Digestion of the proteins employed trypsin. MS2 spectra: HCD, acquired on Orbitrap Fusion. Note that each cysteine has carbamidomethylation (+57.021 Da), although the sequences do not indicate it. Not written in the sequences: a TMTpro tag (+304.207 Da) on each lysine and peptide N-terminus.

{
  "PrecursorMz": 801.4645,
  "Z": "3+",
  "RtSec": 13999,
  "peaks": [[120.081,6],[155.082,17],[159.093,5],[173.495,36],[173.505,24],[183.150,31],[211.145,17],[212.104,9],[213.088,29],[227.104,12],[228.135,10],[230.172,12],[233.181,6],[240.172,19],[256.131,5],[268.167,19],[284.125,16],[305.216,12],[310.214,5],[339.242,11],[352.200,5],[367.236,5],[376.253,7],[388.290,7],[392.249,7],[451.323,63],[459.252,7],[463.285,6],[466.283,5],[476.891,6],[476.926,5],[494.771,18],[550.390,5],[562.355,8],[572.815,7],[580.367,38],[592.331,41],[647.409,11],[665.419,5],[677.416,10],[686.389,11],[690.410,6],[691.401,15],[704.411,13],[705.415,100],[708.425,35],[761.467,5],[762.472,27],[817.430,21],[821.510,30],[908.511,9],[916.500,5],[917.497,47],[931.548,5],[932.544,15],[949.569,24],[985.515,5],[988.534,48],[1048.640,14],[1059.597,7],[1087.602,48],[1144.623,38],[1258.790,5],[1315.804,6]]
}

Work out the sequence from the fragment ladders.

Precursor neutral mass is 2401.372 Da (m/z 801.4645, charge state 3+).

From the C-terminus, the y series, with water plus one proton (19.018) as its origin:
y1 451.323: +432.305 = K(+304.21)
y2 580.367: +129.044 = E
y3 708.425: +128.058 = Q
y4 821.510: +113.085 = L/I
y5 949.569: +128.059 = Q
y6 1048.640: +99.071 = V
y? 1315.804: +267.164 = a stretch of undetermined residues
The whole peptide (MH+) lies 1086.57 above the last y ion, matching a stretch of undetermined residues

The b series goes from the N-terminus, and its starting value is a proton (1.007):
b1 392.249: +391.242 = S with the terminal +304.21
b2 463.285: +71.036 = A
b3 592.331: +129.046 = E
b4 705.415: +113.084 = L/I
b6 917.497: +212.082 = possibly D + P
b7 988.534: +71.037 = A
b8 1087.602: +99.068 = V
b9 1144.623: +57.021 = G

Between the cleavages of b 1144.623 and y 1048.640, by the precursor mass: 210.12 = possibly L/I + P

From these steps alone: SAEL<212.082>AVG<210.12>VQLQEK. Any L could be I.

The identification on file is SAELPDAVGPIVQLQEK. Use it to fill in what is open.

- PD: calculated 212.080, observed 212.082
- PI: calculated 210.137, observed 210.12
Total: 2401.371 Da calculated, 2401.372 Da from the precursor.

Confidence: confident
Peak identities:
- internal GP, 155.082
- internal LP-CO, 183.150
- internal LP, 211.145
- internal PD, 213.088
- internal VQ, 228.135
- internal GPI, 268.167
- internal PDA, 284.125
- whole tag, 305.216
- internal PIV, 310.214
- internal VGPI, 367.236
- b1, 392.249
- y1, 451.323
- b2, 463.285
- y5-H2O(2+), 466.283
- y2-H2O, 562.355
- y2, 580.367
- b3, 592.331
- a4, 677.416
- y3-H2O, 690.410
- y3-NH3, 691.401
- b4, 705.415
- y3, 708.425
- y4, 821.510
- b6, 917.497
- y5-NH3, 932.544
- y5, 949.569
- b7, 988.534
- y6, 1048.640
- b8, 1087.602
- b9, 1144.623
- y9, 1315.804